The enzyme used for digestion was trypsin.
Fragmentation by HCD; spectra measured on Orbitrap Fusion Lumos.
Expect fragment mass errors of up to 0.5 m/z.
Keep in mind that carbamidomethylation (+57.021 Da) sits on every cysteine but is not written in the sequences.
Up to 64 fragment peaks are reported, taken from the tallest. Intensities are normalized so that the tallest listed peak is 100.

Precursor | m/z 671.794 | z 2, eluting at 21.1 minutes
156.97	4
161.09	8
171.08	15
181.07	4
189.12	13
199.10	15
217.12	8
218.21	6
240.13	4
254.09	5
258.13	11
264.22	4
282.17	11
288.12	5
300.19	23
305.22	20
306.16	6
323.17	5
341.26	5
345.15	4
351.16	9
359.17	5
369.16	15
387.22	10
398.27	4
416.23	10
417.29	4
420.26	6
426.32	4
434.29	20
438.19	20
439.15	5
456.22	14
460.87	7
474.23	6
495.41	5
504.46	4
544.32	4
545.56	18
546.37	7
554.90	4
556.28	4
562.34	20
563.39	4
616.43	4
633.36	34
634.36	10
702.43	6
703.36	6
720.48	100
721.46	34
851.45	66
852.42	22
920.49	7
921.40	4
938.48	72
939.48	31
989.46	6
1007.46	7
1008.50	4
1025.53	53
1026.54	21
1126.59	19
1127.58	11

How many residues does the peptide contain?
Residue count: 13.

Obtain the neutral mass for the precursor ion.
M = (m/z − 1.00728) × 2 = 1341.573 Da.

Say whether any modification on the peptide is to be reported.
No modifications to list.

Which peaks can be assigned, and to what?
218.21 is y2 +AK | 305.22 is y3 +S | 434.29 is y4 +E | 562.34 is y5 +Q | 633.36 is y6 +A | 720.48 is y7 +S | 851.45 is y8 +M | 426.32 is y8++ | 938.48 is y9 +S | 1025.53 is y10 +S | 1126.59 is y11 +T | 217.12 is b2 +ES | 288.12 is y3-NH3 | 416.23 is y4-H2O | 544.32 is y5-H2O | 616.43 is y6-NH3 | 702.43 is y7-H2O | 703.36 is y7-NH3 | 920.49 is y9-H2O | 1007.46 is y10-H2O | 199.10 is b2-H2O | 300.19 is b3-H2O | 387.22 is b4-H2O | 474.23 is b5-H2O | 189.12 is a2 | 563.39 is y5 isotope | 634.36 is y6 isotope | 721.46 is y7 isotope | 852.42 is y8 isotope | 939.48 is y9 isotope | 1026.54 is y10 isotope | 1127.58 is y11 isotope

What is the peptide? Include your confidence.
ESTSSMSAQESAK
How sure: 99%
Next best: none

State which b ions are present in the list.
b2.

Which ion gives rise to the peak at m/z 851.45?
The peak at m/z 851.45 is the ion y8, which here means the last 8 residues (MSAQESAK), charge 1+.

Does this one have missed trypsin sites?
It has none.